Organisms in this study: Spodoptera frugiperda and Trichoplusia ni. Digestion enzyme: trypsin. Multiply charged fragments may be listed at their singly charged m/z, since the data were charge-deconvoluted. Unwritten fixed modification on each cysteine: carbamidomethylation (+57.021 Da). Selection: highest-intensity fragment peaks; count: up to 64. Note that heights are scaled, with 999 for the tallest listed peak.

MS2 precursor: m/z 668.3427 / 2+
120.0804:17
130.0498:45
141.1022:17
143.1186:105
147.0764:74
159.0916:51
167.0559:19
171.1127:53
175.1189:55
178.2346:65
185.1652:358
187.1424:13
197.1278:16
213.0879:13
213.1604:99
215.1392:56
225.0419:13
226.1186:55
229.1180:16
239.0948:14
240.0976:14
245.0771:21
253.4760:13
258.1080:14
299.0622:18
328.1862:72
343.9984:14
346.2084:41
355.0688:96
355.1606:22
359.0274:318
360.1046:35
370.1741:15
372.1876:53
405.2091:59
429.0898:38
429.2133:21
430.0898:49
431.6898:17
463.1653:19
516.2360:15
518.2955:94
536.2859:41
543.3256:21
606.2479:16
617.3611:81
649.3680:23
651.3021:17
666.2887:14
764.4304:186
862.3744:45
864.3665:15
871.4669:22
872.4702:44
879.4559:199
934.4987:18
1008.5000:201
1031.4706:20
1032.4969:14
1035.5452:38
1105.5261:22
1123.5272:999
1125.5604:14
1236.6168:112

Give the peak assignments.
175.12 -> y1, 405.21 -> y3, 518.30 -> y4, 617.36 -> y5, 764.43 -> y6, 879.46 -> y7, 1008.50 -> y8, 1123.53 -> y9, 1236.62 -> y10, 213.16 -> b2, 328.19 -> b3, 1105.53 -> y9-H2O, 185.17 -> a2, 187.14 -> LT-CO internal, 197.13 -> LT-H2O internal, 215.14 -> LT internal, 229.12 -> ID internal, 245.08 -> DE internal, 360.10 -> DED internal, 120.08 -> imm F

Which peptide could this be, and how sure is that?
VIDEDFVLTER
Reliability: 0.99